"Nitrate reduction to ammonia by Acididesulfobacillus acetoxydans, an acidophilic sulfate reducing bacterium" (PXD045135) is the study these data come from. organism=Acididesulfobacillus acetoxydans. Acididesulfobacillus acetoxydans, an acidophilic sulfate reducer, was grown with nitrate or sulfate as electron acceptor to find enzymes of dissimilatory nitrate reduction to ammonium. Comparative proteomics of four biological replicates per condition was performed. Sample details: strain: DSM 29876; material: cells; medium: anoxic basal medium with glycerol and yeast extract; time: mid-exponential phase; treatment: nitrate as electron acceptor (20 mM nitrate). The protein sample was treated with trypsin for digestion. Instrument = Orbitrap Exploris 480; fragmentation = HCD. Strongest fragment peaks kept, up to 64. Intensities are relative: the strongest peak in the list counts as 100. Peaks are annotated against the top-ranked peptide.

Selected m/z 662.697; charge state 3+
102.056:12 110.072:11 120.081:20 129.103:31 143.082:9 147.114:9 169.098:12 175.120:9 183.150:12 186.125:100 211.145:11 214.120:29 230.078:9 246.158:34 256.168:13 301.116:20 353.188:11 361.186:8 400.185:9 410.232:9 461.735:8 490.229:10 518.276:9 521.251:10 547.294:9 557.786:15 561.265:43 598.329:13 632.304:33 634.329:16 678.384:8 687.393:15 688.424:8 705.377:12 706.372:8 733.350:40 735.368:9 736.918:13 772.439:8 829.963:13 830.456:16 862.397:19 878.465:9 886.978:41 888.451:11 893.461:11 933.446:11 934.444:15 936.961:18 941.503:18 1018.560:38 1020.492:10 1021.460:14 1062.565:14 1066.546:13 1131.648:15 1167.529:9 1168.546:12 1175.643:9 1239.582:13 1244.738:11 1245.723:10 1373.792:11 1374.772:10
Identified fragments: 147.114 y1 | 688.424 y6 | 1018.560 y9 | 1131.648 y10 | 1244.738 y11 | 1373.792 y12 | 687.393 y12++ | 736.918 y13++ | 772.439 y14++ | 829.963 y15++ | 886.978 y16++ | 214.120 b2 | 129.103 y1-H2O | 678.384 y12-H2O++ | 878.465 y16-NH3++ | 186.125 a2 | 301.116 int(NDA) | 400.185 int(VNDA) | 102.056 imm. E
Leading candidate: NVNDAVELISQDVKEGKK
Confidence: 0.90
Monoisotopic mass: 1985.0429 Da
Bonds covered: 10 of 17
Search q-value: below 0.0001
Protein: Basic membrane protein (DEACI_0588, A0A8S0XX55)
Species: Acididesulfobacillus acetoxydans
Stretches of unproven order: N1-V2, S10-D12, V13-K17
Probably co-isolated: IPSAQHLAFSAETAAEDAR [z=3] - 175.120 y1 | 211.145 b2 | 246.158 y2 | 361.186 y3 | 490.229 y4 | 561.265 y5 | 632.304 y6 | 733.350 y7 | 862.397 y8 | 1167.529 y11